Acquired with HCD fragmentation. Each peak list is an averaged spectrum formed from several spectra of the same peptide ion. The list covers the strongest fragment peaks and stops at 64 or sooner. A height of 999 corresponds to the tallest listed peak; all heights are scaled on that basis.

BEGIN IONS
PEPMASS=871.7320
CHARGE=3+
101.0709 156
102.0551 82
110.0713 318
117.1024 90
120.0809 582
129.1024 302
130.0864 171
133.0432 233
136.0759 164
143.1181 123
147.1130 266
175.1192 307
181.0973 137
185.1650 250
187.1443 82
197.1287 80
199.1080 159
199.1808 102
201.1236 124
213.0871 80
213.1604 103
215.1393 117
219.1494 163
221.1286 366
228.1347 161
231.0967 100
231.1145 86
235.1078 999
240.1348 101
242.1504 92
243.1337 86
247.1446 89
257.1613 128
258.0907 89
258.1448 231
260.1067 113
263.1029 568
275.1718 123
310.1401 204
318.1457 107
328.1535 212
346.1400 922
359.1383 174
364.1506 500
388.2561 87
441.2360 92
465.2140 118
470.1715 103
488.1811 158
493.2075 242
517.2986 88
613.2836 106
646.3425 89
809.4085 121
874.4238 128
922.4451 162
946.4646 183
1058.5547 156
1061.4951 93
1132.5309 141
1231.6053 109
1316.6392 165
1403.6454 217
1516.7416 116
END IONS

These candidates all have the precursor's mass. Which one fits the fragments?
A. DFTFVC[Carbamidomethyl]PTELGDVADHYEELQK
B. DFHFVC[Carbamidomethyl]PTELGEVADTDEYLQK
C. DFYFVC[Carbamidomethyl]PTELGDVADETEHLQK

A
How many b and y ions does each candidate match? 15 for A, 4 for B and 4 for C.

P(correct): 99%
Explained peaks:
- immonium Q, 101.0709
- immonium E, 102.0551
- immonium H, 110.0713
- immonium F, 120.0809
- y1-H2O+, 129.1024
- y1-NH3+, 130.0864
- immonium C(cam), 133.0432
- immonium Y, 136.0759
- y1+, 147.1130
- internal-PT-H2O, 181.0973
- internal-PT, 199.1080
- internal-TE-H2O, 213.0871
- internal-EL-CO, 215.1393
- internal-FV-CO, 219.1494
- internal-TE, 231.0967
- a2+, 235.1078
- internal-LQ, 242.1504
- internal-EL, 243.1337
- internal-FV, 247.1446
- y2-H2O+, 257.1613
- internal-C[Carbamidomethyl]P, 258.0907
- y2-NH3+, 258.1448
- internal-VC[Carbamidomethyl], 260.1067
- b2+, 263.1029
- y2+, 275.1718
- internal-PTE-H2O, 310.1401
- internal-PTE, 328.1535
- b3-H2O+, 346.1400
- internal-C[Carbamidomethyl]PT, 359.1383
- b3+, 364.1506
- y3+, 388.2561
- internal-PTEL, 441.2360
- internal-C[Carbamidomethyl]PTE, 488.1811
- b4-H2O+, 493.2075
- y4+, 517.2986
- internal-PTELGD, 613.2836
- y5+, 646.3425
- y6+, 809.4085
- y16++, 922.4451
- y7+, 946.4646
- y8+, 1061.4951
- y9+, 1132.5309
- y10+, 1231.6053
- y12+, 1403.6454
- y13+, 1516.7416